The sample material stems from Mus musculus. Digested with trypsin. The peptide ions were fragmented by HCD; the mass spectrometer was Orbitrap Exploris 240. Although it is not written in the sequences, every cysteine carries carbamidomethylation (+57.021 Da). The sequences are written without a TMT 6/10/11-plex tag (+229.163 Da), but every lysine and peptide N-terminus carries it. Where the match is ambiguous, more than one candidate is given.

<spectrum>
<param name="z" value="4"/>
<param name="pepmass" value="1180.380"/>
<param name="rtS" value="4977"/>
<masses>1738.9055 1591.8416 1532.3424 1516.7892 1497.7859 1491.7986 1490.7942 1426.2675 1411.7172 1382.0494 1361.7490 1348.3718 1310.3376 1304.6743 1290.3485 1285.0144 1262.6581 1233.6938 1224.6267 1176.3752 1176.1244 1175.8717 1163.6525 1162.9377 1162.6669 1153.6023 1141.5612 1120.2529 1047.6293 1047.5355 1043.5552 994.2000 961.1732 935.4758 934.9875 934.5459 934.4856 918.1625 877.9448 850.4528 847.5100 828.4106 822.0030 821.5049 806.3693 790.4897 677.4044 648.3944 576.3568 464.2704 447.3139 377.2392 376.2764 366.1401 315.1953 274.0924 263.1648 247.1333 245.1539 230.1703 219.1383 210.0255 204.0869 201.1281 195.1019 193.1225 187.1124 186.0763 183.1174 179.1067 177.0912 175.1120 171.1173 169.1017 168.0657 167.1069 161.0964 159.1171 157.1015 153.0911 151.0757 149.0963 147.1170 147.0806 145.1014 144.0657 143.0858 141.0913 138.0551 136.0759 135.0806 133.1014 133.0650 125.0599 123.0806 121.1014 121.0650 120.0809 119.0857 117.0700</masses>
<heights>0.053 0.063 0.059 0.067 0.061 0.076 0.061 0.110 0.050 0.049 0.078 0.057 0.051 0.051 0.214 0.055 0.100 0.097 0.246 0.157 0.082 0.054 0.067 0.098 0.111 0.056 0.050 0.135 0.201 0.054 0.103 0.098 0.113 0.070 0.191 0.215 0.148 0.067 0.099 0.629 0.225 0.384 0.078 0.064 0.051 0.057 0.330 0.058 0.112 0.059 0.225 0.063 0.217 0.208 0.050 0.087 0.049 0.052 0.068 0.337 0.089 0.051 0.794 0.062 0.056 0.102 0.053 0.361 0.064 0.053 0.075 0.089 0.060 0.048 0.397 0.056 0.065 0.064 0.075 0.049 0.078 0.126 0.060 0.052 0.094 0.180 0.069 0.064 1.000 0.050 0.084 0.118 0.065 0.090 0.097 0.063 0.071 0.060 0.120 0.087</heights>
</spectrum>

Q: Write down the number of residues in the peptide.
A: Number of residues: 36.

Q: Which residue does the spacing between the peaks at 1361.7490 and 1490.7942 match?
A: A gap of 129.0452 fits glutamate (E), residue mass 129.0426.

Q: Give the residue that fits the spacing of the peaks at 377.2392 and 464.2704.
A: That is a gap of 87.0312, so it matches serine (S) (residue mass 87.0320).

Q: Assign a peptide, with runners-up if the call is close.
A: FSIASDYRLEEDVLPEMGIKEVFTEQADLSGITEAK
Confidence: 99%

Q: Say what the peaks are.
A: y1 +K (376.2764), y2 +A (447.3139), y3 +E (576.3568), y4 +T (677.4044), y5 +I (790.4897), y6 +G (847.5100), y7 +S (934.5459), y8 +L (1047.6293), y10 +AD (1233.6938), y11 +Q (1361.7490), y12 +E (1490.7942), y13 +T (1591.8416), y14 +F (1738.9055), y22++ (1426.2675), y24++ +VL (1532.3424), y30+++ (1290.3485), b1 +F (377.2392), b2 +S (464.2704), b4 +IA (648.3944), b6 +SD (850.4528), b12++ (828.4106), b13++ +V (877.9448), b14++ +L (934.4856), b16++ +PE (1047.5355), b18++ +MG (1141.5612), b20+++ +IK (918.1625), b21+++ +E (961.1732), b22+++ +V (994.2000), b28+++ (1224.6267), b31+++ +LSG (1310.3376), parent-H2O++++ (1175.8717), parent-NH3++++ (1176.1244), imm F (120.0809), imm Y (136.0759), cleaved tag (230.1703), b14++ isotope (934.9875), parent-NH3++++ isotope (1176.3752), y12 isotope (1491.7986)

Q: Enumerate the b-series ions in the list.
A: b1, b2, b4, b6, b12, b13, b14, b16, b18, b20, b21, b22, b28 and b31.

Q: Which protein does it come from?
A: Serine (or cysteine) peptidase inhibitor, clade A, member 3K (Serpina3k, A0A0R4J0I1), residues 315 to 350.

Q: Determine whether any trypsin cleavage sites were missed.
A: Yes, 2: after R8 and K20.

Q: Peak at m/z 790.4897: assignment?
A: You are looking at y5 at m/z 790.4897, which corresponds to the last 5 residues (ITEAK), charge 1+.